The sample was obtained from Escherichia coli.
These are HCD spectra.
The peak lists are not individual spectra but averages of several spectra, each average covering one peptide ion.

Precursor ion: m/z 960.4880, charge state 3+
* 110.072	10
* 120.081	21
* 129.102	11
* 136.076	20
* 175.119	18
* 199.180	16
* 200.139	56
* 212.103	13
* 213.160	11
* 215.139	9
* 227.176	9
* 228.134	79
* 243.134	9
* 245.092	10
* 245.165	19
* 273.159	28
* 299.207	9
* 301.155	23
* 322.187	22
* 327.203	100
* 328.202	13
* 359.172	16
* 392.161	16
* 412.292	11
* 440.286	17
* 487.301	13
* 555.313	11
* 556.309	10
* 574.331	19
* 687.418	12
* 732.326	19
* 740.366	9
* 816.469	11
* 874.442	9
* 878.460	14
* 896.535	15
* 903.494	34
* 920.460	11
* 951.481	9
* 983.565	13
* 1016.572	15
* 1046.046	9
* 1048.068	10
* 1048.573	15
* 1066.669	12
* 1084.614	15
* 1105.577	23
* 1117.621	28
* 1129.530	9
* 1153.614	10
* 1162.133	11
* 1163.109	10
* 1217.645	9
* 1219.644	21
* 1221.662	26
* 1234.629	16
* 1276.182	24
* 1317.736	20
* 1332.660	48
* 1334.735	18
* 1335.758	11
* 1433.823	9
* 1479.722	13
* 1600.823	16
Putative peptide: M[Oxidation]FLKTESFEYNGVTVTLSELSALQR
Match confidence: 90%
Calculated mass: 2878.4423 Da | Matched intensity: 20% | Bond coverage: 11 of 24
Labelled peaks: 120.08: immonium F | 136.08: immonium Y | 175.12: y(1) | 487.30: y(4) | 574.33: y(5) | 687.42: y(6) | 732.33: b(12)++ | 816.47: y(7) | 903.49: y(8) | 1016.57: y(9) | 1117.62: y(10) | 1129.53: b(9) | 1317.74: y(12)